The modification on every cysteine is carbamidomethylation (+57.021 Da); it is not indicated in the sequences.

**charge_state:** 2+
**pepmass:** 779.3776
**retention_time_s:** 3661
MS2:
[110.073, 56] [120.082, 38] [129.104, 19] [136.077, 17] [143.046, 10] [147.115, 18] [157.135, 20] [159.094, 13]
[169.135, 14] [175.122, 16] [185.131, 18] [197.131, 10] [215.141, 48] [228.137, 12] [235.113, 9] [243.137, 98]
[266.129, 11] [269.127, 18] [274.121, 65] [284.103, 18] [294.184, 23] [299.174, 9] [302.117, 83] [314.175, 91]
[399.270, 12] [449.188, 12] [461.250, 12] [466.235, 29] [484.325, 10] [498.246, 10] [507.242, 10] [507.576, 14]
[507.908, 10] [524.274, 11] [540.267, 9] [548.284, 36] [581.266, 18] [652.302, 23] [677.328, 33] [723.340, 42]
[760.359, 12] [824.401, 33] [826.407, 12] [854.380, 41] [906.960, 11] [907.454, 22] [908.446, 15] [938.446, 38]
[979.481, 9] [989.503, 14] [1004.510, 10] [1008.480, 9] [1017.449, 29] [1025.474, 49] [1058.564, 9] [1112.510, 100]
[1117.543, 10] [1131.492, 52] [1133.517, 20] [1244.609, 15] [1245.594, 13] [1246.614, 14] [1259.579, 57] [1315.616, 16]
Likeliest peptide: LEAINYMAADGDFK (prob. 0.99)
Modifications: none
Formula: C69H104N16O23S
Monoisotopic mass: 1556.7181 Da
Precursor mass error: +14.5 ppm
Explained intensity: 38%
Cleavages seen: 11 of 13
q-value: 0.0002
Protein: Galectin-1 (LGALS1, P09382)
Residues: 115-128
Organism: Homo sapiens
Neutral mass: 1556.741 Da
Termini: one end was not made by the enzyme
Annotated peaks: {"b2": 243.137, "b3": 314.175, "y10": 1131.492, "a2": 215.141, "y7": 723.340, "y8": 854.380, "imm(F)": 120.082, "y9": 1017.449, "y4": 466.235, "y6": 652.302, "y2": 294.184, "y1-H2O": 129.104, "y1": 147.115, "y5": 581.266, "imm(Y)": 136.077, "y12": 1315.616, "b5-NH3": 524.274, "internal AIN": 299.174}

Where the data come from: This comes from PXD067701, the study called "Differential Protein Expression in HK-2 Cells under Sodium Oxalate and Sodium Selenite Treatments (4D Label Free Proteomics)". Species sampled: Homo sapiens. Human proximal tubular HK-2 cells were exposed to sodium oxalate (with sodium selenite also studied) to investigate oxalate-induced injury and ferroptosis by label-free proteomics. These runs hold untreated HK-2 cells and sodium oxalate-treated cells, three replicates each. Sample details: strain: HK-2; material: cells. Digestion was done with trypsin. MS/MS on Q Exactive, fragmentation by HCD.